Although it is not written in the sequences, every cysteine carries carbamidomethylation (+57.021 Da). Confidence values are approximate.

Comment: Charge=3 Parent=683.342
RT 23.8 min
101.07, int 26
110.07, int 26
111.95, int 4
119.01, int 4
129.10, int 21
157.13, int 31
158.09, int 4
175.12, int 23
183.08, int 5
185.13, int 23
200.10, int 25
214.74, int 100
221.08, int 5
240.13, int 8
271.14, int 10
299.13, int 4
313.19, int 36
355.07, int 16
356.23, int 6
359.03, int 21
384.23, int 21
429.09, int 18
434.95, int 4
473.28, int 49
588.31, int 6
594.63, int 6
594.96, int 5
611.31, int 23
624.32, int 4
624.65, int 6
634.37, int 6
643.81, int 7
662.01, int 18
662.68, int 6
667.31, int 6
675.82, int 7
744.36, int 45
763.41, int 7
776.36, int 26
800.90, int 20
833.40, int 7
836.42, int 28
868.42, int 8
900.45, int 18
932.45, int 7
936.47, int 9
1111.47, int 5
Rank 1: LAQALHEM(+15.99)REQHDAQVR (confident)
Theoretical neutral mass: 2047.0018 Da; Bond coverage: 9 of 16; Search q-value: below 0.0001; Protein match: Lamin-B1 (LMNB1, P20700); Location: 242-258; Protein's organism: Homo sapiens
Annotation:
| m/z | ion |
|---|---|
| 101.07 | imm Q |
| 110.07 | imm H |
| 157.13 | a2 |
| 158.09 | y1-NH3 |
| 175.12 | y1 |
| 185.13 | b2 |
| 271.14 | AQA internal |
| 313.19 | b3 |
| 356.23 | a4 |
| 384.23 | b4 |
| 473.28 | y4 |
| 588.31 | y5 |
| 634.37 | b6 |
| 662.01 | parent-CH4SO+++ |
| 744.36 | y12-CH4SO++ |
| 763.41 | b7 |
| 776.36 | y12++ |
| 836.42 | y14-CH4SO++ |
| 868.42 | y14++ |
| 900.45 | y15-CH4SO++ |
| 932.45 | y15++ |

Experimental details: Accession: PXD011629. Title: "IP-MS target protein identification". Conditions of this sample: material: SDS-PAGE gel band of immunoprecipitate; treatment: immunoprecipitation with monoclonal antibody; extract: antibody pull-down, in-gel digest. The digest was prepared with trypsin. The fragments were produced by HCD.